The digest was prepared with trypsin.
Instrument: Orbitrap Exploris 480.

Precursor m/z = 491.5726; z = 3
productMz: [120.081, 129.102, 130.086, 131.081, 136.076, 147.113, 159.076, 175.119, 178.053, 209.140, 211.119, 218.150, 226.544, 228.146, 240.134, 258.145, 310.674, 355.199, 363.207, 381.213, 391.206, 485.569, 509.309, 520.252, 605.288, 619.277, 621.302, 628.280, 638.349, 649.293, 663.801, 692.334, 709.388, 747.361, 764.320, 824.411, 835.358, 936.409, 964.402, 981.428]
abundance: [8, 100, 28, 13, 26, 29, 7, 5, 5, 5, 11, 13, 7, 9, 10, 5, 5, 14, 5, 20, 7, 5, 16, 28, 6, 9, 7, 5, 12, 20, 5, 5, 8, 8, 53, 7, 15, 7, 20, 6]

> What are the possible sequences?
1. ARYEEDAEKYAK 99%

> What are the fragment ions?
147.113	y1
218.150	y2
381.213	y3
509.309	y4
638.349	y5
709.388	y6
355.199	y6(2+)
824.411	y7
228.146	b2
391.206	b3
520.252	b4
649.293	b5
764.320	b6
835.358	b7
964.402	b8
628.280	b10(2+)
663.801	b11(2+)
129.102	y1-18
130.086	y1-17
310.674	y5-18(2+)
692.334	y11-18(2+)
211.119	b2-17
619.277	b10-18(2+)
621.302	a5
936.409	a8
485.569	precursor-18(3+)
240.134	internal EK-18
258.145	internal EK
136.076	immonium Y